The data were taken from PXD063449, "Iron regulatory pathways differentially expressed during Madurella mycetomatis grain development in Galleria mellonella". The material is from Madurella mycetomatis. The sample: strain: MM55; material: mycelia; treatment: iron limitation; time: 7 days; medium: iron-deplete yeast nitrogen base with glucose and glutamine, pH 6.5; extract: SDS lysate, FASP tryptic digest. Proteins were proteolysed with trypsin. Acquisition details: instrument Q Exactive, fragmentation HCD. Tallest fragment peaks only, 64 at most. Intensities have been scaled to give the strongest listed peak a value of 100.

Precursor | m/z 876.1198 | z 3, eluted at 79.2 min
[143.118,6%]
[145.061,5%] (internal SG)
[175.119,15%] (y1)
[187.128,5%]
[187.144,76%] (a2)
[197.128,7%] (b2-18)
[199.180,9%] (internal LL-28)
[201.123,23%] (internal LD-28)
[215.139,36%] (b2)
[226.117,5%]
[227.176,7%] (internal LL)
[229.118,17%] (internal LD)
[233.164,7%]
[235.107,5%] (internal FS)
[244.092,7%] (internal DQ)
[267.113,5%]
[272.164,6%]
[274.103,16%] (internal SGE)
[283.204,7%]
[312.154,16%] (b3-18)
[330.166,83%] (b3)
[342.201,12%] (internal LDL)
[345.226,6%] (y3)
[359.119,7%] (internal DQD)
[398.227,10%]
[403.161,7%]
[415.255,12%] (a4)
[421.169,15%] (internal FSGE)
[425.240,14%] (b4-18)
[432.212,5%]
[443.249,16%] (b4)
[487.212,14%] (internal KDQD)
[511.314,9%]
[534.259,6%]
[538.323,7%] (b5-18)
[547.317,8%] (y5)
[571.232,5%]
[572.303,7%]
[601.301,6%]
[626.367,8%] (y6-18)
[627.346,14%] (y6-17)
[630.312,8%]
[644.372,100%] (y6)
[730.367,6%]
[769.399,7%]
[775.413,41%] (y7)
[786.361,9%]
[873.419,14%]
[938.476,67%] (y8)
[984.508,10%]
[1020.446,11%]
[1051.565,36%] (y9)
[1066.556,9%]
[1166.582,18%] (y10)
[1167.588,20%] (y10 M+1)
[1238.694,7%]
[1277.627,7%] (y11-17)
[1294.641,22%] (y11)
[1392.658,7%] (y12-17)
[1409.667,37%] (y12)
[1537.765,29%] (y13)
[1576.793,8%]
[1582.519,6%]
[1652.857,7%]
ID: TLDLLFSGEIKDQDIYMPTTGLR - secure
Mods: none | Elemental formula: C117H188N28O38S | Share of listed intensity explained: 81% | Neutral mass: 2625.338 Da